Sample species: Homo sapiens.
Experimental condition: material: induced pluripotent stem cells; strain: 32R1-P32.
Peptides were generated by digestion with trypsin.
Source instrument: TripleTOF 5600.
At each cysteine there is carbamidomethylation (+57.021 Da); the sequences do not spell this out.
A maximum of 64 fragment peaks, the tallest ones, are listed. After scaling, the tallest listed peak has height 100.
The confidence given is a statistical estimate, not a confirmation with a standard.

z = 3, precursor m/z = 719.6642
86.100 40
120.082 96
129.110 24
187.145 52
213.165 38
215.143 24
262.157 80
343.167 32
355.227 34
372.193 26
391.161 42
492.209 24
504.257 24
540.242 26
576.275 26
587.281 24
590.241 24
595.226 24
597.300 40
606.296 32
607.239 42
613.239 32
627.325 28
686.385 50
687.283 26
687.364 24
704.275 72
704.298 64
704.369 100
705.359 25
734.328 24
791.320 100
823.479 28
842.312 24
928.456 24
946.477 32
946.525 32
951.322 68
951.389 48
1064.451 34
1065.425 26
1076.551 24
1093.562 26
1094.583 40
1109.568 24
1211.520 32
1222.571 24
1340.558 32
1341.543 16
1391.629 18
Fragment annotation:
- 262.157: y2
- 492.209: y4
- 607.239: y5
- 704.275: y6
- 791.320: y7
- 1064.451: y9
- 1211.520: y10
- 1340.558: y11
- 215.143: b2
- 704.369: b6
- 946.477: b8
- 1093.562: b9
- 587.281: b5-H2O
- 1076.551: b9-NH3
- 187.145: a2
- 343.167: DQV internal
- 86.100: imm L/I
- 120.082: imm F
ID: TLFDQVLEFLCSPDDDSR
Estimated probability: 0.99
Molecular formula: C93H141N23O34S
Monoisotopic mass: 2155.9732 Da
Matched intensity: 46%
Backbone bonds with an ion: 10 of 17
Source protein: Vacuolar protein sorting-associated protein 8 homolog (VPS8, Q8N3P4)
Position in protein: 854-871
Protein's organism: Homo sapiens
Observed mass: 2155.971 Da